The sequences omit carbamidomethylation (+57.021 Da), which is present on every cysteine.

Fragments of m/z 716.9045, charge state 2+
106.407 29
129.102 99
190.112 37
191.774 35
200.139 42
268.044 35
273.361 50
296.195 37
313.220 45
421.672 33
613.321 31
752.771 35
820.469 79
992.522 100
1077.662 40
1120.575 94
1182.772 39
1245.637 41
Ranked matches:
#1 KAIQGDGAVARPHL [high]
Modified residues: none; Chemical formula: C62H105N21O18; Precursor mass error: -0.1 ppm; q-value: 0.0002; Neutral mass: 1431.794 Da
Labelled peaks: y8 = 820.47, y10 = 992.52, y11 = 1120.58, b2 = 200.14, b3 = 313.22, b6 = 613.32, b3-NH3 = 296.20

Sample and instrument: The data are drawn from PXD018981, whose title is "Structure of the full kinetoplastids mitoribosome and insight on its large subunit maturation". The study covers Leishmania tarentolae and Trypanosoma cruzi cruzi. Protease used: trypsin. Run on Q Exactive.